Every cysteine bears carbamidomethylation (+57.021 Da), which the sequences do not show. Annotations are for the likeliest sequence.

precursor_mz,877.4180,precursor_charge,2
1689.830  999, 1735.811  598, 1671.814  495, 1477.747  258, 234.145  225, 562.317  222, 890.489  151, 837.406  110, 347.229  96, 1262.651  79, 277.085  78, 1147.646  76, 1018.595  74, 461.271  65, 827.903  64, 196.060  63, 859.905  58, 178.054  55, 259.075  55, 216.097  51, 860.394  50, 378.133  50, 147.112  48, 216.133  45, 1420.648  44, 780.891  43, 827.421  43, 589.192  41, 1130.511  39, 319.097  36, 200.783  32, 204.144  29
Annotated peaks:
147.112,y1
234.145,y2
347.229,y3
461.271,y4
562.317,y5
890.489,y8
1018.595,y9
1262.651,y11
1477.747,y13
277.085,b2
378.133,b3
216.133,y2-H2O
259.075,b2-H2O
589.192,b5-H2O
Candidate: EM(+15.99)TNDEKNTITNLSK, high
Mass error: +0.8 ppm
Matched intensity: 34%
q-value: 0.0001
Taxon: Mus musculus
Stretches of unproven order: E1-M2, D5-E6, N8-I10

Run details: The sample was sourced from Mus musculus. Digestion was done with trypsin. MS instrument: Orbitrap Fusion Lumos. The software merged each recognised isotope cluster into one peak at charge 1.